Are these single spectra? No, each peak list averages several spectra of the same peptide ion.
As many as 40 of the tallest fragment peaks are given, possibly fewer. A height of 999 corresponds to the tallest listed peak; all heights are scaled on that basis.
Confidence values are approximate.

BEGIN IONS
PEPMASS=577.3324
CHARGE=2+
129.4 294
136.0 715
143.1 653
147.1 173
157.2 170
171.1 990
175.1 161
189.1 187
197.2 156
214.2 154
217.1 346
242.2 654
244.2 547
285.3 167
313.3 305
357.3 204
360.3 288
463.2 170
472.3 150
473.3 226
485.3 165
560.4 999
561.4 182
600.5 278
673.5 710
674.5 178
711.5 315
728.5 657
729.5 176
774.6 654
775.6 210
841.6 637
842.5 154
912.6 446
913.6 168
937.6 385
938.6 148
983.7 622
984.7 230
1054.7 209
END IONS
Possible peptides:
* VAAAIQQDLPK (0.99)
Molecular formula: C51H88N14O16
Order taken from the database: none
Identified fragments: b2 at 171.1; y6 at 728.5; b3 at 242.2; a2 at 143.1; y7 at 841.6; y9 at 983.7; y2 at 244.2; y8 at 912.6; y6-NH3 at 711.5; b4 at 313.3; y5 at 600.5; y9 isotope at 984.7; y10 at 1054.7; y3 at 357.3; y6 isotope at 729.5; y1 at 147.1; y8 isotope at 913.6; a4 at 285.3; a3 at 214.2; y7 isotope at 842.5; y4 at 472.3

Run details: The sample originates from Zea mays. Ion dissociation was performed by HCD. The fragment scans are low resolution (about ±0.5 m/z).